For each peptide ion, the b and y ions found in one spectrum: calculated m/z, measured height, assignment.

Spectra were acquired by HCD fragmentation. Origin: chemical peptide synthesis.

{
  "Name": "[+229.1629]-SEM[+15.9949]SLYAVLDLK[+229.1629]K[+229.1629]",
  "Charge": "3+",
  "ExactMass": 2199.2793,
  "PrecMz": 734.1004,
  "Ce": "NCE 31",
  "peak_mz": [317.202, 367.270, 376.276, 423.812, 446.245, 481.326, 537.868, 587.402, 593.280, 622.921, 680.312, 704.452, 760.994, 793.396, 804.510, 846.618, 878.028, 913.013, 942.549, 956.460, 961.645, 1027.497, 1074.729, 1126.565, 1173.797, 1239.649, 1244.834, 1354.676],
  "y": [4, 4, 25, 100, 9, 11, 11, 7, 3, 6, 2, 7, 10, 11, 8, 3, 5, 13, 3, 6, 14, 11, 13, 7, 4, 3, 4, 21],
  "ion": ["b1+", "y2++", "y1+", "y3++", "b2+", "y4++", "y5++", "y6++", "b3+", "y7++", "b4+", "y8++", "y9++", "b5+", "y10++", "y3+", "y11++", "b12++", "y12++", "b6+", "y4+", "b7+", "y5+", "b8+", "y6+", "b9+", "y7+", "b10+"]
}

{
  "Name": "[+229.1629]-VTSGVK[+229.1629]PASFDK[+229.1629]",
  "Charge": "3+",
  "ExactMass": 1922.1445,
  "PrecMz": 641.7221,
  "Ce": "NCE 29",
  "peak_mz": [329.239, 376.276, 430.286, 447.250, 491.303, 515.837, 517.318, 564.363, 599.882, 625.879, 638.371, 643.398, 673.408, 675.413, 703.924, 716.932, 725.403, 747.440, 774.445, 796.440, 797.964, 893.493],
  "y": [23, 42, 6, 2, 7, 100, 3, 2, 23, 22, 10, 18, 8, 2, 8, 9, 11, 12, 95, 2, 57, 42],
  "ion": ["b1+", "y1+", "b2+", "y6++", "y2+", "b6++", "b3+", "b7++", "b8++", "y7++", "y3+", "b9++", "b5+", "y8++", "y9++", "b10++", "y4+", "y10++", "b11++", "y5+", "y11++", "y6+"]
}

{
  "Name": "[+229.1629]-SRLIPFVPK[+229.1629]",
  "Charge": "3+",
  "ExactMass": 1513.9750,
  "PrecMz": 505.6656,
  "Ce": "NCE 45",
  "peak_mz": [237.155, 293.697, 317.202, 350.239, 376.276, 398.766, 472.300, 473.328, 521.834, 570.361, 572.397, 586.387, 699.471, 719.465, 796.524, 816.518, 943.593, 1042.661],
  "y": [53, 10, 11, 10, 42, 24, 13, 100, 1, 9, 6, 7, 8, 2, 3, 3, 11, 1],
  "ion": ["b2++", "b3++", "b1+", "b4++", "y1+", "b5++", "b6++", "y2+", "b7++", "b8++", "y3+", "b3+", "b4+", "y4+", "b5+", "y5+", "b6+", "b7+"]
}

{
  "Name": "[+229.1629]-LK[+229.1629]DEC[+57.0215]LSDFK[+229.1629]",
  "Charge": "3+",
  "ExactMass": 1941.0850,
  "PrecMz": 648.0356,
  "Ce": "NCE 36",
  "peak_mz": [343.254, 350.760, 376.276, 408.273, 472.794, 523.344, 552.810, 609.352, 638.371, 652.868, 710.381, 725.403, 783.916, 800.426, 815.539, 838.487, 944.582, 998.518, 1127.560, 1242.587, 1419.755, 1566.824],
  "y": [10, 5, 21, 100, 27, 66, 44, 22, 18, 19, 71, 42, 4, 14, 6, 13, 5, 11, 25, 6, 11, 3],
  "ion": ["b1+", "b2++", "y1+", "b3++", "b4++", "y2+", "b5++", "b6++", "y3+", "b7++", "b8++", "y4+", "b9++", "y9++", "b3+", "y5+", "b4+", "y6+", "y7+", "y8+", "b8+", "b9+"]
}

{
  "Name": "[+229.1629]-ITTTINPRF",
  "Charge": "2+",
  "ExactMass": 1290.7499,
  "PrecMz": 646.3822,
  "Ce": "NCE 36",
  "peak_mz": [166.086, 322.187, 343.254, 419.240, 444.302, 533.283, 545.350, 563.843, 747.415, 759.481, 848.462, 873.524, 949.510, 970.577],
  "y": [3, 2, 55, 35, 21, 8, 23, 38, 14, 56, 26, 84, 100, 5],
  "ion": ["y1+", "y2+", "b1+", "y3+", "b2+", "y4+", "b3+", "b8++", "y6+", "b5+", "y7+", "b6+", "y8+", "b7+"]
}

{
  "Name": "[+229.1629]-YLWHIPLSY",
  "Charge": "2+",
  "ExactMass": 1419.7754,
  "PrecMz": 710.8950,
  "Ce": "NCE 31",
  "peak_mz": [182.081, 269.113, 382.197, 393.234, 415.232, 471.774, 479.250, 506.318, 520.300, 576.842, 592.334, 620.358, 692.397, 829.456, 942.540],
  "y": [2, 11, 3, 5, 43, 17, 44, 13, 6, 6, 4, 2, 33, 100, 61],
  "ion": ["y1+", "y2+", "y3+", "b1+", "b4++", "b5++", "y4+", "b2+", "b6++", "b7++", "y5+", "b8++", "b3+", "b4+", "b5+"]
}

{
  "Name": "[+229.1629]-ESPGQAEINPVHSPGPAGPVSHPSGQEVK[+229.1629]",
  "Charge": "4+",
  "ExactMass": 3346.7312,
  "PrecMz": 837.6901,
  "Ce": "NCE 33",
  "peak_mz": [359.213, 376.276, 446.245, 475.344, 487.279, 600.319, 604.387, 697.385, 725.896, 728.378, 744.886, 788.402, 789.467, 799.415, 809.941, 838.452, 876.499, 886.978, 928.457, 930.494, 973.552, 977.995, 999.024, 1041.541, 1110.610, 1155.584, 1351.706],
  "y": [3, 11, 5, 3, 7, 2, 2, 2, 4, 7, 5, 8, 3, 6, 6, 100, 2, 24, 13, 7, 22, 2, 4, 5, 4, 12, 5],
  "ion": ["b1+", "y1+", "b2+", "y2+", "y7++", "b4+", "y3+", "y11++", "y12++", "b5+", "b12++", "b13++", "y5+", "b6+", "y14++", "y15++", "y6+", "y16++", "b7+", "y17++", "y7+", "b18++", "y18++", "b8+", "y8+", "b9+", "b11+"]
}

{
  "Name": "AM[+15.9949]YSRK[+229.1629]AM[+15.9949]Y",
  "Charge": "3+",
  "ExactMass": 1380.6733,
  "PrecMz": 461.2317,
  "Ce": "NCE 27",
  "peak_mz": [182.081, 219.080, 329.117, 457.260, 491.771, 500.776, 527.289, 582.308, 600.807, 655.825],
  "y": [4, 8, 1, 2, 6, 15, 4, 100, 6, 16],
  "ion": ["y1+", "b2+", "y2+", "y5++", "b6++", "y6++", "b7++", "y7++", "b8++", "y8++"]
}

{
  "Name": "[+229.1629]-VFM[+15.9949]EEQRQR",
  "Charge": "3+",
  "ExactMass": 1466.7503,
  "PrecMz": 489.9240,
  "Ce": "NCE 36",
  "peak_mz": [175.119, 230.143, 294.172, 303.178, 329.239, 358.694, 423.215, 476.307, 583.297, 587.337, 647.327, 716.380, 752.385, 881.428],
  "y": [36, 3, 100, 16, 38, 41, 9, 57, 6, 4, 4, 1, 9, 6],
  "ion": ["y1+", "y3++", "y4++", "y2+", "b1+", "y5++", "y6++", "b2+", "b7++", "y4+", "b8++", "y5+", "b4+", "b5+"]
}

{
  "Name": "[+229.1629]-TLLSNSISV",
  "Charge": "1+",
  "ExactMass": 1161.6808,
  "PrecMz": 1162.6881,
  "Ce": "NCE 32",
  "peak_mz": [205.118, 331.218, 444.302, 557.386, 644.418, 758.461, 832.477, 845.493, 958.577, 1045.609],
  "y": [1, 47, 90, 92, 50, 53, 1, 100, 48, 26],
  "ion": ["y2+", "b1+", "b2+", "b3+", "b4+", "b5+", "y8+", "b6+", "b7+", "b8+"]
}